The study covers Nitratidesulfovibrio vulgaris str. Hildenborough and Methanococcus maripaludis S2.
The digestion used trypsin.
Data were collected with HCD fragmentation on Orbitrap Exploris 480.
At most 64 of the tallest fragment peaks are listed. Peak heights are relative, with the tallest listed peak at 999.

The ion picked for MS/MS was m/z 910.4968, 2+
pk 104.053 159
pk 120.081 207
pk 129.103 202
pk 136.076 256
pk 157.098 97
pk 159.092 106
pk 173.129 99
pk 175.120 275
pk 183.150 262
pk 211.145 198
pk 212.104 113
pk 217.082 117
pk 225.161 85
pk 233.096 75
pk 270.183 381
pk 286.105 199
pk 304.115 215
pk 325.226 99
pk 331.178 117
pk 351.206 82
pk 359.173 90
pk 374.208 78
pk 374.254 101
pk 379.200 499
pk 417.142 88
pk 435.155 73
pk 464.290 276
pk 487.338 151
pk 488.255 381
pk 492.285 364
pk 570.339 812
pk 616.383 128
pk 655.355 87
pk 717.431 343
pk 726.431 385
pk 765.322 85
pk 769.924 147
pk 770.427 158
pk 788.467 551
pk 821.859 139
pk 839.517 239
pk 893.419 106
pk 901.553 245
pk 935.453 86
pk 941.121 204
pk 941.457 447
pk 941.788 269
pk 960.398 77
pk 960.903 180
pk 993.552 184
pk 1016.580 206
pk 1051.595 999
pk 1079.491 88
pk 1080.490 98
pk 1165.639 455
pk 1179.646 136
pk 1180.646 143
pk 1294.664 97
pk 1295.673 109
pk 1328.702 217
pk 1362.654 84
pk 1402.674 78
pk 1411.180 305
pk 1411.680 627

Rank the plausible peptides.
(pyro)-QGIPLYNPDIGVPLGQR
Estimated probability: 99%

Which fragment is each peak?
136.08 imm Y | 175.12 y1+ | 351.21 a4+ | 374.21 int. PLY | 379.20 b4+ | 464.29 a5+ | 488.26 int. PLYN | 492.29 b5+ | 570.34 y5+ | 655.36 b6+ | 726.43 y7+ | 769.92 y14++ | 770.43 y14++ 13C | 839.52 y8+ | 1051.60 y10+ | 1165.64 y11+ | 1328.70 y12+
Probably co-isolated: VGLMTDSIPGGFYNEKGEWGGFDYDIATEIAKR, charge 4, m/z 909.94; its peaks: 157.10 b2+ | 270.18 b3+ | 374.25 y3+ | 487.34 y4+ | 616.38 y5+ | 717.43 y6+ | 788.47 y7+ | 901.55 y8+ | 1016.58 y9+ | 1179.65 y10+ | 1294.66 y11+